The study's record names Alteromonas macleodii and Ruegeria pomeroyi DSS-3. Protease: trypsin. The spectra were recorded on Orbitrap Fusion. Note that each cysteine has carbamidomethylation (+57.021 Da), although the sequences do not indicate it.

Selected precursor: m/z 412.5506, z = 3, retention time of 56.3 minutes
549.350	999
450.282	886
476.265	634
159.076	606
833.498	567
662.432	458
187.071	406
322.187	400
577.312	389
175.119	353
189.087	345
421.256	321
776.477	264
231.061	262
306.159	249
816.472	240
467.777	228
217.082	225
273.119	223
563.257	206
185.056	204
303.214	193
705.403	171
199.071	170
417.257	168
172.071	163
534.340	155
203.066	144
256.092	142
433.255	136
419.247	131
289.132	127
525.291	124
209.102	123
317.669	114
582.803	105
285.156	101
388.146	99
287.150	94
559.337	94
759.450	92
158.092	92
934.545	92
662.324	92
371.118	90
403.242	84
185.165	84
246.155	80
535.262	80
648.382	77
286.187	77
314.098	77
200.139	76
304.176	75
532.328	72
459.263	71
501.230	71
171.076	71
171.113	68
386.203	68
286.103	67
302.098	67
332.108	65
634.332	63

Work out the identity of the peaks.
303.214 y_2 +RK, 450.282 y_3 +F, 549.350 y_4 +V, 662.432 y_5 +L, 776.477 y_6 +N, 833.498 y_7 +G, 417.257 y_7^2+, 934.545 y_8 +T, 467.777 y_8^2+, 525.291 y_9^2+ +D, 582.803 y_10^2+ +D, 187.071 b_2 +AD, 302.098 b_3 +D, 286.187 y_2-17, 433.255 y_3-17, 532.328 y_4-17, 759.450 y_6-17, 816.472 y_7-17, 459.263 y_8-17^2+, 159.076 a_2, 172.071 int GN, 189.087 int DT-28, 199.071 int DT-18, 203.066 int DD-28, 217.082 int DT, 231.061 int DD, 273.119 int TGN, 285.156 int GNL, 304.176 int FR, 314.098 int DDT-18, 332.108 int DDT, 386.203 int TGNL, 388.146 int DTGN, 403.242 int VFR

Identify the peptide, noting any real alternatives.
ADDTGNLVFRK
Confidence: firm
Probable co-eluting peptide: GPAHAEVTGLMR, charge 3, m/z 413.55; its peaks: 175.119 y_1, 306.159 y_2, 476.265 y_4, 563.257 b_6, 577.312 y_5, 662.324 b_7